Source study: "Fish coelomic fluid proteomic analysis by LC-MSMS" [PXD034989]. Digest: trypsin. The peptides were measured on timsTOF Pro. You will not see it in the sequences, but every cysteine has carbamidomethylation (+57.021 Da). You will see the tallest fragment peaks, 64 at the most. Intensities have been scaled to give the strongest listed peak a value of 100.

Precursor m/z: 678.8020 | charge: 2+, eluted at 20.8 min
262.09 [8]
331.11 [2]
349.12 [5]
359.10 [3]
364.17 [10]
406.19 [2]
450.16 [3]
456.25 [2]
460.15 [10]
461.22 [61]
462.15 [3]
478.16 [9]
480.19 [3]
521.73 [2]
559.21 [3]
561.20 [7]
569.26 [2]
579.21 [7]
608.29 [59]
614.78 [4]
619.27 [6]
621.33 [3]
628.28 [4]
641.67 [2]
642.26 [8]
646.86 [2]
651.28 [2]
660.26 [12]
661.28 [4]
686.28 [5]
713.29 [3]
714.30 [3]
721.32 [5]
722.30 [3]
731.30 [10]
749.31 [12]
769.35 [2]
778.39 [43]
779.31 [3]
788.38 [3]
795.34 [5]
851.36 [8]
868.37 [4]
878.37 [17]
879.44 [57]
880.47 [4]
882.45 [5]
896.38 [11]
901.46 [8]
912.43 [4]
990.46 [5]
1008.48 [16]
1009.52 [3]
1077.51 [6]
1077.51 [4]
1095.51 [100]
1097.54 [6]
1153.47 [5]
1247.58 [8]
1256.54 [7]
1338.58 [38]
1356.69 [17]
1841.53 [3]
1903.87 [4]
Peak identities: {"b2": 262.09, "b3-H2O": 331.11, "b3": 349.12, "y3": 364.17, "b4-H2O": 460.15, "y4": 461.22, "b4": 478.16, "b5-H2O": 561.20, "b5": 579.21, "y5": 608.29, "y11-H2O^2+": 619.27, "y11^2+": 628.28, "b6-H2O": 660.26, "a7": 721.32, "b7-H2O": 731.30, "b7": 749.31, "y7": 778.39, "b8-H2O": 878.37, "y8": 879.44, "b8": 896.38, "y9-H2O": 990.46, "y9": 1008.48, "y10-H2O": 1077.51, "y10": 1095.51, "b10": 1153.47}
Likeliest peptide: TCSETVAFPCGK
Estimated confidence: 0.99
Modifications: only the fixed ones
Precursor error: +3.3 ppm
Intensity explained: 71%